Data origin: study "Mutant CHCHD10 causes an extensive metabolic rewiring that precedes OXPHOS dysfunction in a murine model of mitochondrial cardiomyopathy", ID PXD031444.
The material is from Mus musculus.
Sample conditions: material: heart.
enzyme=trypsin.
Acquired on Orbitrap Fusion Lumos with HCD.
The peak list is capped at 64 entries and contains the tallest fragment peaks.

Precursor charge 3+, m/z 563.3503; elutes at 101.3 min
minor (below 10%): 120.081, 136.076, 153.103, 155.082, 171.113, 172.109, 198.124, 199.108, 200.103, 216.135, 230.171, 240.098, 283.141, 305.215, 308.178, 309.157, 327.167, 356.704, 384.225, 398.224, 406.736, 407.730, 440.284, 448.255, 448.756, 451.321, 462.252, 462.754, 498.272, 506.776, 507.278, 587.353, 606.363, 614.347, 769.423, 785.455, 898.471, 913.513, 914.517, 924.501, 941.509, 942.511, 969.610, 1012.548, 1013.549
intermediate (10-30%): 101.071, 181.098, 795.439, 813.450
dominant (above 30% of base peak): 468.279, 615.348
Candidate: (+304.21)-LGMYELLLK(+304.21)
Est. probability: 90%
Not ruled out: none in contention
PTMs: a TMTpro tag on the N-terminus and a TMTpro tag on K9; Elemental formula: C67[13C]14H136N12[15N]4O19S; Calculated monoisotopic mass: 1687.0239 Da; Precursor error: +3.0 ppm; Backbone bonds with an ion: 4 of 8; Species: Mus musculus; Observed mass: 1687.029 Da; Order not shown by the fragments: L1-M3
What each peak is: 769.423 (b4), 898.471 (b5), 451.321 (y1), 305.215 (intact tag), 606.363 (b3), 136.076 (imm Y)